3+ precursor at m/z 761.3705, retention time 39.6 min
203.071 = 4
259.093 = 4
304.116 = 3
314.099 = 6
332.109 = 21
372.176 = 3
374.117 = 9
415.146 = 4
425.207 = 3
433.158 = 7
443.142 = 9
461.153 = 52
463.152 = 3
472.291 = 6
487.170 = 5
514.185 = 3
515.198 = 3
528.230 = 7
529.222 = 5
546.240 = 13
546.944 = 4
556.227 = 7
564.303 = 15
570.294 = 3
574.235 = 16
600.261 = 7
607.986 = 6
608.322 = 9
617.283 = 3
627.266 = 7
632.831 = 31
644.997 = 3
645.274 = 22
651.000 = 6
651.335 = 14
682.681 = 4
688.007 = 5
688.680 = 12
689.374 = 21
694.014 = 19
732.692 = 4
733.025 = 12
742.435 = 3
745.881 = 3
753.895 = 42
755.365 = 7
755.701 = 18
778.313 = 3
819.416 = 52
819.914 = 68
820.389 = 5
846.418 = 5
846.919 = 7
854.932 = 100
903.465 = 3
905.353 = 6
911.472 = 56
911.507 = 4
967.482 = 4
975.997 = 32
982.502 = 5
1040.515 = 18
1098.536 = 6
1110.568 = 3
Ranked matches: {"SDEELAMEIHQQENRPSLR": "99%"}
Molecular formula: C93H152N30O35S
Intensity explained: 85%
Backbone bonds with an ion: 11 of 18
Residues whose order the peaks leave open: S1-D2, Q11-E13, N14-R15, P16-R19
What each peak is: 854.932 y14++ | 819.914 y13++ isotope | 911.472 y15++ | 819.416 y13++ | 461.153 b4 | 753.895 y12++ | 975.997 y16++ | 632.831 y10++ | 645.274 b6 | 689.374 y11++ | 332.109 b3 | 694.014 y17+++ | 1040.515 y17++ | 755.701 prec-NH3+++ | 574.235 b5 | 564.303 y9++ | 651.335 y16+++ isotope | 546.240 a5 | 374.117 internal-DEE | 443.142 b4-H2O | 627.266 b6-H2O | 556.227 b5-H2O | 755.365 prec-H2O+++ | 846.919 y14-NH3++ isotope | 433.158 a4 | 651.000 y16+++ | 472.291 y4 | 905.353 b8 | 314.099 b3-H2O | 846.418 y14-NH3++ | 982.502 y8-NH3 | 259.093 internal-EE | 967.482 y16-NH3++ | 1110.568 y9-NH3 | 617.283 a6 | 742.435 y6 | 304.116 a3 | 372.176 internal-EEL

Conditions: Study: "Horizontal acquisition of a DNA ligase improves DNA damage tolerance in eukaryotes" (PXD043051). Derived from Adineta vaga. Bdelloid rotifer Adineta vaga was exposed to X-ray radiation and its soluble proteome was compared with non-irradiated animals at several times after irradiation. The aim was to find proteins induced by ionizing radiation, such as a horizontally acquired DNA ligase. The sample: material: whole animal soluble protein extract. The enzyme used for digestion was trypsin. The instrument was timsTOF Pro.